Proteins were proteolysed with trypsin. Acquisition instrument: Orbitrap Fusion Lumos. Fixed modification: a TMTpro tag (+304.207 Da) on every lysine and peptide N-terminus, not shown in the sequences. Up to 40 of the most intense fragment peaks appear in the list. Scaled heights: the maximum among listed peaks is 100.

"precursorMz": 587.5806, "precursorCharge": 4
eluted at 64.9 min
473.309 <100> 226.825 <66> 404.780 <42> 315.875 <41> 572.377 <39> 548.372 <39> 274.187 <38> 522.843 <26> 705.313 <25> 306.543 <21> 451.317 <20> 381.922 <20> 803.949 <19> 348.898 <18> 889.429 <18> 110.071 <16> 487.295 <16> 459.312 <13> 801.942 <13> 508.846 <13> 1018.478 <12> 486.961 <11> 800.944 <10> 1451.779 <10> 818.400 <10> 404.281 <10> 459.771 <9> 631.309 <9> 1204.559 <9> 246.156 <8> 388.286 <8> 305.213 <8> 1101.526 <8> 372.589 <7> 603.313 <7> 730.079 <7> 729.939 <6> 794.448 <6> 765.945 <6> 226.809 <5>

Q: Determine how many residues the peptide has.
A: 15 residues.

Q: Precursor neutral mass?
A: By the relation M = (m/z − 1.00728) × 4, M is 2346.293 Da.

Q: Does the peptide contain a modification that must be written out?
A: None.

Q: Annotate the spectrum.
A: 274.187: y2 | 705.313: y6 | 818.400: y7 | 889.429: y8 | 1018.478: y9 | 1204.559: y10 | 404.780: b2 2+ | 473.309: b3 2+ | 315.875: b3 3+ | 522.843: b4 2+ | 348.898: b4 3+ | 572.377: b5 2+ | 381.922: b5 3+ | 729.939: b7 2+ | 486.961: b7 3+ | 110.071: immonium H | 305.213: tag ion | 487.295: b7 3+ isotope

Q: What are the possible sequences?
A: AKHVVWEALSNDDVR (near certain, 99%)

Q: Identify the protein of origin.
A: Molybdopterin oxidoreductase, iron-sulfur binding subunit (hmoA, Q6MML9), residues 214 to 228.